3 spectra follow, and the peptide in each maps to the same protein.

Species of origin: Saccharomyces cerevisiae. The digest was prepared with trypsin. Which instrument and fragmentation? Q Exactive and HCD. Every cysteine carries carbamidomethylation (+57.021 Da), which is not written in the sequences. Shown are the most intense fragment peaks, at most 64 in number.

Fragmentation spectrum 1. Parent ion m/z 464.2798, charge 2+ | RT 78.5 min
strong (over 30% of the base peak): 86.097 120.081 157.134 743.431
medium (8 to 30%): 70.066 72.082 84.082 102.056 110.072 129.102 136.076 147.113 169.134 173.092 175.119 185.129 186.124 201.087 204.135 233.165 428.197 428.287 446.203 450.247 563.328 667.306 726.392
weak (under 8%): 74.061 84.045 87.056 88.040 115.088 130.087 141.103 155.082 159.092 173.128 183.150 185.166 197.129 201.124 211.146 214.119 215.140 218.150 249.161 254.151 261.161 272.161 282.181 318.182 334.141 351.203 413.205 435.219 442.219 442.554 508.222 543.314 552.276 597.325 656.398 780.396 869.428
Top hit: AISIDPIAK
Confidence: confident, 99%
Fragment assignments: 86.10 immonium L/I, 157.13 a2, 743.43 y7, 428.29 y4, 185.13 b2, 70.07 immonium P, 129.10 y1-H2O, 84.08 immonium K-NH3, 147.11 y1, 543.31 y5, 201.12 y2-NH3, 218.15 y2, 183.15 internal-PI-CO, 88.04 immonium D, 597.33 b6, 130.09 y1-NH3, 211.15 internal-PI, 656.40 y6, 254.15 b3-H2O, 282.18 internal-PIA, 272.16 b3, 413.21 internal-SIDP

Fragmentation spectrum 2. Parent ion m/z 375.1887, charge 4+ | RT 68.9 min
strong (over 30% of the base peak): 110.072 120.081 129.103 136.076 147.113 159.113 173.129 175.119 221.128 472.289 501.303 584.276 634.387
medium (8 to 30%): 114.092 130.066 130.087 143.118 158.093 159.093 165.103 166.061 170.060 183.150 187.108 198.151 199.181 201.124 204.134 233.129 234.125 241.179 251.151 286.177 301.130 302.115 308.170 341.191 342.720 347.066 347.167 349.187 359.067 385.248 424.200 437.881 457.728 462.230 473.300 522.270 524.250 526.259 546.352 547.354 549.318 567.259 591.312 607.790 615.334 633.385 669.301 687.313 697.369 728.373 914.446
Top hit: SVPYHWHSEISR
Confidence: confident, 99%
Fragment assignments: 136.08 immonium Y, 159.11 a2, 110.07 immonium H, 175.12 y1, 526.26 y8²⁺, 591.31 y5, 159.09 immonium W, 728.37 y6, 437.88 y10³⁺, 914.45 y7, 607.79 y9²⁺, 158.09 y1-NH3, 457.73 y7²⁺, 187.11 b2

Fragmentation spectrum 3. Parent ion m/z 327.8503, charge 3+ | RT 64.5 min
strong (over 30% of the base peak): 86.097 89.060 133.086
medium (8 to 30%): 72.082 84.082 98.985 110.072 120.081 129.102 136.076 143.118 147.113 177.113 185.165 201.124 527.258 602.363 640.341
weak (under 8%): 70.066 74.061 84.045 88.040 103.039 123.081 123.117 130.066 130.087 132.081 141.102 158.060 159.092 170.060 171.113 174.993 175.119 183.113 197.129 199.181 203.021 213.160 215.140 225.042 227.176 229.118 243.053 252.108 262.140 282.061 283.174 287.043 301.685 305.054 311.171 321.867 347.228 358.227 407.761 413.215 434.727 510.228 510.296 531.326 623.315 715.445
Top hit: LDLINHEK
Confidence: confident, 99%
Fragment assignments: 86.10 immonium L/I, 84.08 immonium K-NH3, 201.12 a2, 129.10 y1-H2O, 110.07 immonium H, 147.11 y1, 527.26 y4, 640.34 y5, 229.12 b2, 130.09 y1-NH3, 88.04 immonium D, 130.07 y2-NH3²⁺, 74.06 y1²⁺, 623.32 y5-NH3, 434.73 y7²⁺, 84.05 immonium E-H2O, 510.23 y4-NH3, 413.22 y3

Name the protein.
Transcription initiation factor TFIID subunit 1 (TAF1, P46677).

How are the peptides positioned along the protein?
LDLINHEK (199-206), SVPYHWHSEISR (232-243), AISIDPIAK (698-706).

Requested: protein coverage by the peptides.
Of the 1066 residues in the protein, the peptides cover 29, or 3%.